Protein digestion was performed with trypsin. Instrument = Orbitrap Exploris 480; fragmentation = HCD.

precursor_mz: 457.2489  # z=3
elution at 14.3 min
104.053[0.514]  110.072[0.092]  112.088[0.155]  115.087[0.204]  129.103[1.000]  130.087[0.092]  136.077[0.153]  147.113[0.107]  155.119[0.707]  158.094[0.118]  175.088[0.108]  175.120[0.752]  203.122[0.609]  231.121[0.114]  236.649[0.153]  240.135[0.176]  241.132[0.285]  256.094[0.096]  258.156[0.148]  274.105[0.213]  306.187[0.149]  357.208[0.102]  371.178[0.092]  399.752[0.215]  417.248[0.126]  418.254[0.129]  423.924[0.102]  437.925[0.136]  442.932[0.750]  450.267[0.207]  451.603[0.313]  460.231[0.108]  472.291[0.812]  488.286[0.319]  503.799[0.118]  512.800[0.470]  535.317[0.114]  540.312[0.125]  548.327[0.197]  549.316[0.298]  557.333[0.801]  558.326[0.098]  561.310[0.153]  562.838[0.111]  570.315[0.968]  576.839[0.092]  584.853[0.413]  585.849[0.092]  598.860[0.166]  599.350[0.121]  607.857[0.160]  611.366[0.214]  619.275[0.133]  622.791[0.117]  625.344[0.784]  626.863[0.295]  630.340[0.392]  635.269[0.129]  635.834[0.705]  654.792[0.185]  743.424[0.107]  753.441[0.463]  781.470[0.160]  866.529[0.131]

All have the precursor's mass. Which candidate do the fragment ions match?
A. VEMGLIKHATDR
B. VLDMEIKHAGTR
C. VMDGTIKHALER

C

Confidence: 99%
Peak assignments: imm M 104.053; imm H 110.072; imm R-17 112.088; y1-17 158.094; y1 175.120; a2 203.122; int DGT-18 256.094; int DGT 274.105; y3 417.248; y4 488.286; y9-18(2+) 503.799; y9(2+) 512.800; y10-18(2+) 561.310; y10(2+) 570.315; y5 625.344; y11(2+) 635.834; y6 753.441; y7 866.529